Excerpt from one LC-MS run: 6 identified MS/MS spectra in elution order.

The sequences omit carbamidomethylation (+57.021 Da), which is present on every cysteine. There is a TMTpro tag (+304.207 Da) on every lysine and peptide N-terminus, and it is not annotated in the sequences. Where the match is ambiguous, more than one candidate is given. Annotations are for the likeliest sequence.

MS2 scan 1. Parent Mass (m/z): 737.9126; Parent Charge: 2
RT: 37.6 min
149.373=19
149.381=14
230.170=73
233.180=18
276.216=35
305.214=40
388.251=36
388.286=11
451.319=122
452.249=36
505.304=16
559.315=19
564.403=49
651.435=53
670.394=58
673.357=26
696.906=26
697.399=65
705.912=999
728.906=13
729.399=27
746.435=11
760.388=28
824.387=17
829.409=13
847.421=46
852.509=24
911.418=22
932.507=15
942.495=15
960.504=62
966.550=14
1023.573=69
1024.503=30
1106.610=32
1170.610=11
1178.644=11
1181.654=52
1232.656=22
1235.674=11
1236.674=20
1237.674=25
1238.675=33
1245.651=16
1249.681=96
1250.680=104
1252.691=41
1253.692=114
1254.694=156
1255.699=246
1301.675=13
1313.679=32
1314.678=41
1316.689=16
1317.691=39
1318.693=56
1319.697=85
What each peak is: 305.214 -> whole tag, 451.319 -> y(1), 452.249 -> b(1), 559.315 -> b(3)-CH4SO, 564.403 -> y(2), 651.435 -> y(3), 673.357 -> b(4)-CH4SO, 705.912 -> prec-CH4SO 2+, 728.906 -> prec-H2O 2+, 729.399 -> prec-NH3 2+, 760.388 -> b(5)-CH4SO, 824.387 -> b(5), 847.421 -> b(6)-CH4SO, 852.509 -> y(5), 911.418 -> b(6), 960.504 -> b(7)-CH4SO, 966.550 -> y(6), 1023.573 -> y(7), 1024.503 -> b(7)
Rank 1: M[Oxidation]GNNSSIK
Confidence: highly likely
Share of listed intensity explained: 50% | Bond coverage: 6 of 7

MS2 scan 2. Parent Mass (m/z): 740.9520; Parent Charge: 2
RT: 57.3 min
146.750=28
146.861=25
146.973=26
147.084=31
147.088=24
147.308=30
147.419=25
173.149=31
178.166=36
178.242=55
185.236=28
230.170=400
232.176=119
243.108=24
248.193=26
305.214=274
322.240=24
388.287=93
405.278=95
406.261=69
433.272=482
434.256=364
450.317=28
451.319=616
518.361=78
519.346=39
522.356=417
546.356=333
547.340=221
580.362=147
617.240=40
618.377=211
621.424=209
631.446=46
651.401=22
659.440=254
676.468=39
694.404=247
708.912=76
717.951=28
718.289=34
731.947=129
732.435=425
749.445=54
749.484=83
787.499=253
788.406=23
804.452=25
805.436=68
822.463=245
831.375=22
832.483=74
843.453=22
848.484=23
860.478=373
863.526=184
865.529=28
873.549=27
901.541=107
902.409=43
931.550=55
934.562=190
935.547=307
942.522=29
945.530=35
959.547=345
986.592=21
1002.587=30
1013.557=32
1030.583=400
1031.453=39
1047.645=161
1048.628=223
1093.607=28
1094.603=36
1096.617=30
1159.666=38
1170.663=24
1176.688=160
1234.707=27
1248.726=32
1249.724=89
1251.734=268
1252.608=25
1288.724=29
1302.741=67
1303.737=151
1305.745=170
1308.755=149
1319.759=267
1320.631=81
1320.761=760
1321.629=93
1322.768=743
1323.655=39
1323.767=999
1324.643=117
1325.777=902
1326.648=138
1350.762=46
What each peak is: 305.214 -> whole tag, 406.261 -> a(1), 434.256 -> b(1), 451.319 -> y(1), 519.346 -> a(2), 522.356 -> y(2), 547.340 -> b(2), 618.377 -> b(3), 621.424 -> y(3), 731.947 -> prec-H2O 2+, 749.484 -> y(4), 832.483 -> a(5), 843.453 -> b(5)-NH3, 860.478 -> b(5), 863.526 -> y(5), 931.550 -> a(6), 934.562 -> y(6), 942.522 -> b(6)-NH3, 959.547 -> b(6), 1002.587 -> a(7), 1013.557 -> b(7)-NH3, 1030.583 -> b(7), 1047.645 -> y(7)
Rank 1: ELANQVAK
Confidence: almost certain
Share of listed intensity explained: 30% | Bond coverage: 7 of 7

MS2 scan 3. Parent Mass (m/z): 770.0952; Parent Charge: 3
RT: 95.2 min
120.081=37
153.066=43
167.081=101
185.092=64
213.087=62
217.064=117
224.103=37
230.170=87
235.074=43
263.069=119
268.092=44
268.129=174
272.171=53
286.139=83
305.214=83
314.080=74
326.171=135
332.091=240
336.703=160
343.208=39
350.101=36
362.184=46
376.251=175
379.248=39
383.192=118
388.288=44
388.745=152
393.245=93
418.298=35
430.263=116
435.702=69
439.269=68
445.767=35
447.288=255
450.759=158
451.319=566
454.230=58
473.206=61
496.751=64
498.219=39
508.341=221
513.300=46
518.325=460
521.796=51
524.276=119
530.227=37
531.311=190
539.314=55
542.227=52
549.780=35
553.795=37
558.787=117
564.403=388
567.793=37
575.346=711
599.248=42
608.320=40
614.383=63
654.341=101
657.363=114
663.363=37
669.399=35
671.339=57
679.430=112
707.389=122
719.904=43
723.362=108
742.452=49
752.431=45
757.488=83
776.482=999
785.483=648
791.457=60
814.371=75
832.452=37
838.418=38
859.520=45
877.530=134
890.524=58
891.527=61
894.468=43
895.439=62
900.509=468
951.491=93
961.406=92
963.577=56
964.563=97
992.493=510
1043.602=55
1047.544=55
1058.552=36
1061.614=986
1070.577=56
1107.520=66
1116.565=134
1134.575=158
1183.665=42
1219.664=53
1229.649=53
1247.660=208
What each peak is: 167.081 -> internal PS-H2O, 185.092 -> internal PS, 213.087 -> internal PD, 217.064 -> internal M[Oxidation]S-H2O, 235.074 -> internal M[Oxidation]S, 263.069 -> internal DM[Oxidation], 268.129 -> internal PST-H2O, 286.139 -> internal PST, 305.214 -> whole tag, 326.171 -> internal PLD, 332.091 -> internal DM[Oxidation]S-H2O, 350.101 -> internal DM[Oxidation]S, 376.251 -> b(1), 383.192 -> internal GPLD, 388.745 -> y(4) 2+, 430.263 -> y(5)-H2O 2+, 439.269 -> y(5) 2+, 447.288 -> b(2), 451.319 -> y(1), 473.206 -> internal PLDM[Oxidation], 498.219 -> internal PSTPD, 518.325 -> b(3), 531.311 -> y(7) 2+, 564.403 -> y(2), 575.346 -> b(4), 679.430 -> y(3), 757.488 -> a(6), 776.482 -> y(4), 785.483 -> b(6), 859.520 -> y(5)-H2O, 877.530 -> y(5), 900.509 -> b(7), 964.563 -> y(6), 1043.602 -> y(7)-H2O, 1047.544 -> b(8), 1061.614 -> y(7), 1070.577 -> b(9)-CH4SO, 1116.565 -> b(9)-H2O, 1134.575 -> b(9), 1183.665 -> b(10)-CH4SO, 1219.664 -> a(10), 1229.649 -> b(10)-H2O, 1247.660 -> b(10)
Rank 1: AAAGPLDM[Oxidation]SLPSTPDIK
Confidence: almost certain
Share of listed intensity explained: 68% | Bond coverage: 15 of 16

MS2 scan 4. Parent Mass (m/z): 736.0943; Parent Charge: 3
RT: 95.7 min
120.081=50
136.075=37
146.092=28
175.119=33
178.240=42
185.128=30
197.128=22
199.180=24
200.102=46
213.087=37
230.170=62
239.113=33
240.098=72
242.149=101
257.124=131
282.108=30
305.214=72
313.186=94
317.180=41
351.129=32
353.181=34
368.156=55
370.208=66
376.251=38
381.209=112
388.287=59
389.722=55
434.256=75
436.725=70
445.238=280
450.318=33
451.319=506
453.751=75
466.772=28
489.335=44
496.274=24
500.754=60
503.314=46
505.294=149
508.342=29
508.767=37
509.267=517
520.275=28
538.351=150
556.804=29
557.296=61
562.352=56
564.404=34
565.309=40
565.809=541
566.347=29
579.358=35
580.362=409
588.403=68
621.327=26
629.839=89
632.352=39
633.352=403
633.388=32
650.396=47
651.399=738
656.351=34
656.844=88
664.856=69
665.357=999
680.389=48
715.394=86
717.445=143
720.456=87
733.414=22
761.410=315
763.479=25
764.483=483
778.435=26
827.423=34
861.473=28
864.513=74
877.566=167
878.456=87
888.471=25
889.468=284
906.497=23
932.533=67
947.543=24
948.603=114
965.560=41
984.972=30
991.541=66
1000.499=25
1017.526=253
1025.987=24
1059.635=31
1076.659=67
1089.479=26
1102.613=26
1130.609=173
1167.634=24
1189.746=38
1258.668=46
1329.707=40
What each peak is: 185.128 -> internal AL, 200.102 -> internal AQ, 242.149 -> internal QL, 257.124 -> internal QQ, 305.214 -> whole tag, 313.186 -> internal LQA, 370.208 -> internal QQL, 434.256 -> b(1), 451.319 -> y(1), 505.294 -> b(2), 562.352 -> y(2)-H2O, 580.362 -> y(2), 633.352 -> b(3), 633.388 -> y(3)-H2O, 650.396 -> y(9)-H2O 2+, 651.399 -> y(3), 733.414 -> a(4), 761.410 -> b(4), 764.483 -> y(4), 861.473 -> a(5), 877.566 -> y(5), 889.468 -> b(5), 948.603 -> y(6), 1000.499 -> b(6)-NH3, 1017.526 -> b(6), 1059.635 -> y(7)-NH3, 1076.659 -> y(7), 1102.613 -> a(7), 1130.609 -> b(7), 1189.746 -> y(8), 1258.668 -> b(8), 1329.707 -> b(9)
Rank 1: EAQQQQLQALIAEK
Confidence: almost certain
Share of listed intensity explained: 48% | Bond coverage: 13 of 13

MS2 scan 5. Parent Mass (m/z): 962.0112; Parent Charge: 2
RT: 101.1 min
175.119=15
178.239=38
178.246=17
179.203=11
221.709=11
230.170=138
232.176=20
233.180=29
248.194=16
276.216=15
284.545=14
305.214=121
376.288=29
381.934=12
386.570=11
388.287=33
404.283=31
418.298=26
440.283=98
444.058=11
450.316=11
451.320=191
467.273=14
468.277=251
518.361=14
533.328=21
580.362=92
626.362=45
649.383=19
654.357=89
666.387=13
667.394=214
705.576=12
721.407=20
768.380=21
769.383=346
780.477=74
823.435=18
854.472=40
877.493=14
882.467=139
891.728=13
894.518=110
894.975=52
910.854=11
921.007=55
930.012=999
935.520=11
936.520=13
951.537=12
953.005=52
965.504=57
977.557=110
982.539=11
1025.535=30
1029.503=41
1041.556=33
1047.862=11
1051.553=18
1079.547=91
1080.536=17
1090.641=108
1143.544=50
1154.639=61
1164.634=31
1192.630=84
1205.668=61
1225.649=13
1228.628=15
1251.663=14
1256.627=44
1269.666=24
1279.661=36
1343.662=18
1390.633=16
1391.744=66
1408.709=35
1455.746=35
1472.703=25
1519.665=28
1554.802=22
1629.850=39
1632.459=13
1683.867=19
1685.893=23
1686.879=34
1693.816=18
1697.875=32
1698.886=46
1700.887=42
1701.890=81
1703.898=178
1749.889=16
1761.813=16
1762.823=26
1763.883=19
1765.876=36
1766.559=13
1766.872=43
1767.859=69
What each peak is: 305.214 -> whole tag, 440.283 -> a(1), 451.320 -> y(1), 468.277 -> b(1), 580.362 -> y(2), 626.362 -> a(2), 649.383 -> y(3)-H2O, 654.357 -> b(2), 667.394 -> y(3), 769.383 -> b(3), 780.477 -> y(4), 854.472 -> a(4), 877.493 -> y(5)-NH3, 882.467 -> b(4), 894.518 -> y(5), 930.012 -> prec-CH4SO 2+, 953.005 -> prec-H2O 2+, 965.504 -> b(5)-CH4SO, 977.557 -> y(6)-CH4SO, 1029.503 -> b(5), 1041.556 -> y(6), 1079.547 -> b(6)-CH4SO, 1090.641 -> y(7)-CH4SO, 1143.544 -> b(6), 1154.639 -> y(7), 1192.630 -> b(7)-CH4SO, 1205.668 -> y(8)-CH4SO, 1228.628 -> a(7), 1251.663 -> y(8)-H2O, 1256.627 -> b(7), 1269.666 -> y(8), 1279.661 -> b(8)-CH4SO, 1343.662 -> b(8), 1391.744 -> y(9)-CH4SO, 1408.709 -> b(9)-CH4SO, 1455.746 -> y(9), 1472.703 -> b(9)
Rank 1: YWDLM[Oxidation]NLSEK
Confidence: almost certain
Share of listed intensity explained: 69% | Bond coverage: 9 of 9

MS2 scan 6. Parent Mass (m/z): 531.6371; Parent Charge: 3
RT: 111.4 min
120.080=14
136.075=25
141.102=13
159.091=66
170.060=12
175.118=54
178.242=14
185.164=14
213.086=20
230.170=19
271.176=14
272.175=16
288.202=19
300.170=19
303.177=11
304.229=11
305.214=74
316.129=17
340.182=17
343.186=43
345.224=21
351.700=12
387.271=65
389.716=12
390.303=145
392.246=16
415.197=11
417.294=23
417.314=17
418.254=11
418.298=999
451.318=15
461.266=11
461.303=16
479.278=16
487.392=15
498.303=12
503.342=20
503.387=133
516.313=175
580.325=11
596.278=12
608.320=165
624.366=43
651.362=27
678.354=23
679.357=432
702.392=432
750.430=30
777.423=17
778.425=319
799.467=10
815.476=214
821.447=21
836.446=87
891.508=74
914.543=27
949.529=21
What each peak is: 159.091 -> Imm-W, 175.118 -> y(1), 271.176 -> y(2)-NH3, 272.175 -> internal IW-CO, 288.202 -> y(2), 300.170 -> internal IW, 305.214 -> whole tag, 316.129 -> internal WE, 343.186 -> y(5)-NH3 2+, 351.700 -> y(5) 2+, 387.271 -> y(3), 392.246 -> b(1), 415.197 -> internal WEV, 461.266 -> b(2)-H2O, 479.278 -> b(2), 498.303 -> y(4)-H2O, 516.313 -> y(4), 580.325 -> a(3), 608.320 -> b(3), 651.362 -> a(4), 679.357 -> b(4), 702.392 -> y(5), 750.430 -> a(5), 778.425 -> b(5), 815.476 -> y(6), 891.508 -> b(6), 914.543 -> y(7)
Rank 1: SSEAVIWEVLR
Confidence: almost certain
Share of listed intensity explained: 56% | Bond coverage: 10 of 10

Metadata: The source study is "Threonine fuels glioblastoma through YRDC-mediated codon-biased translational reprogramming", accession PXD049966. Source species: Homo sapiens. The sample: strain: GSC456; material: glioblastoma stem cells; health: glioblastoma; fraction: 04. Protein digestion was performed with trypsin. Recorded with HCD fragmentation (instrument: Orbitrap Fusion Lumos).